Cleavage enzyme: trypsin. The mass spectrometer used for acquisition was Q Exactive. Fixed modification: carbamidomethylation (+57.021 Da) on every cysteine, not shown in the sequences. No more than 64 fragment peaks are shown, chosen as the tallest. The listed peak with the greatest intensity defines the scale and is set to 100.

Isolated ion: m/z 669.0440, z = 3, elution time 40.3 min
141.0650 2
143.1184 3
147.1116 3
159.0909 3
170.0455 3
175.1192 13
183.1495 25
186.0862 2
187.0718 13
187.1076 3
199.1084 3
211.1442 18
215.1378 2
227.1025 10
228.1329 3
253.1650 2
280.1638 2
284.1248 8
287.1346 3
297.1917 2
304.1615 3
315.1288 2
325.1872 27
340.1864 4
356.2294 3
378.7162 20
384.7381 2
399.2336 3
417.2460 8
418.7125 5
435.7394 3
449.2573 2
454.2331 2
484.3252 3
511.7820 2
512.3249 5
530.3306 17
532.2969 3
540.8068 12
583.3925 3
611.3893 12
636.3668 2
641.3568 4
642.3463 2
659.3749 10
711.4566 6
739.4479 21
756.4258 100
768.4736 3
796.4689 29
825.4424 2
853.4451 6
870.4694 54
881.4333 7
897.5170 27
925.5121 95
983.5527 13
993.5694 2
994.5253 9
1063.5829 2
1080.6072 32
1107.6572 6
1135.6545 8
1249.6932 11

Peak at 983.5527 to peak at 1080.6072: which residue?
The difference is 97.0545, which corresponds to proline (P), residue mass 97.0528.

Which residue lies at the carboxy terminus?
Arginine, written R.

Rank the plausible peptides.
{"LREIVGAGEPLNPEIIER": 0.99}

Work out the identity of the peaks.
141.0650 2 none
143.1184 3 none
147.1116 3 none
159.0909 3 none
170.0455 3 none
175.1192 13 y(1)
183.1495 25 internal-PL-CO
186.0862 2 internal-GAG
187.0718 13 internal-GE
187.1076 3 none
199.1084 3 internal-EP-CO
211.1442 18 internal-PL
215.1378 2 none
227.1025 10 internal-EP
228.1329 3 internal-LN
253.1650 2 b(2)-NH3
280.1638 2 none
284.1248 8 internal-GEP
287.1346 3 y(2)-NH3
297.1917 2 b(5)-H2O^2
304.1615 3 y(2)
315.1288 2 internal-GAGE
325.1872 27 internal-PLN
340.1864 4 internal-EPL
356.2294 3 none
378.7162 20 y(6)^2
384.7381 2 none
399.2336 3 b(3)
417.2460 8 y(3)
418.7125 5 none
435.7394 3 y(7)^2
449.2573 2 none
454.2331 2 internal-EPLN
484.3252 3 a(4)
511.7820 2 b(10)^2
512.3249 5 b(4)
530.3306 17 y(4)
532.2969 3 y(9)-NH3^2
540.8068 12 y(9)^2
583.3925 3 a(5)
611.3893 12 b(5)
636.3668 2 none
641.3568 4 y(5)-H2O
642.3463 2 y(5)-NH3
659.3749 10 y(5)
711.4566 6 a(7)
739.4479 21 b(7)
756.4258 100 y(6)
768.4736 3 a(8)
796.4689 29 b(8)
825.4424 2 none
853.4451 6 y(7)-NH3
870.4694 54 y(7)
881.4333 7 none
897.5170 27 a(9)
925.5121 95 b(9)
983.5527 13 y(8)
993.5694 2 none
994.5253 9 none
1063.5829 2 y(9)-NH3
1080.6072 32 y(9)
1107.6572 6 a(11)
1135.6545 8 b(11)
1249.6932 11 b(12)

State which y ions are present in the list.
y1, y2, y3, y4, y5, y6, y7, y8 and y9.